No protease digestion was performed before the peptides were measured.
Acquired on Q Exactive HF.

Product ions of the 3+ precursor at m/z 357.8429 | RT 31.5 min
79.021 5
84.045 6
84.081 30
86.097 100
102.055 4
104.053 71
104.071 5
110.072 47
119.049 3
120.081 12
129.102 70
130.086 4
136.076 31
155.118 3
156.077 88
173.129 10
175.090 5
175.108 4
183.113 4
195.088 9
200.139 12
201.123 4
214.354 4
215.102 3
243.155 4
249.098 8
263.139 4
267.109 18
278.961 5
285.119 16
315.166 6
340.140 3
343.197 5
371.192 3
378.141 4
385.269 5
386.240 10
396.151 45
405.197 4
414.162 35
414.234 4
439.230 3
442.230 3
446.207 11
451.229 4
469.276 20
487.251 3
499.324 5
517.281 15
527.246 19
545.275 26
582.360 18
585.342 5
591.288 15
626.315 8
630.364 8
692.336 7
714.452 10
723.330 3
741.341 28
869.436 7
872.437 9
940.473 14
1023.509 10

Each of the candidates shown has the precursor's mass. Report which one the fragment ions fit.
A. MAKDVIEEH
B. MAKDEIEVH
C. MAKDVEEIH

Answer: A
The counts of b and y ions that match are 10 for A, 6 for B and 8 for C.

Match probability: 99%
Labelled peaks: 84.045 (imm(E-18)); 84.081 (imm(K-17)); 86.097 (imm(L/I)); 102.055 (imm(E)); 104.053 (imm(M)); 110.072 (imm(H)); 156.077 (y1); 175.090 (a2); 200.139 (int AK); 215.102 (int DV); 267.109 (y2-18); 285.119 (y2); 315.166 (int AKD); 343.197 (int KDV); 396.151 (y3-18); 414.162 (y3); 414.234 (int AKDV); 446.207 (b4); 517.281 (a5); 527.246 (y4); 545.275 (b5); 626.315 (y5); 723.330 (y6-18); 741.341 (y6); 869.436 (y7); 940.473 (y8)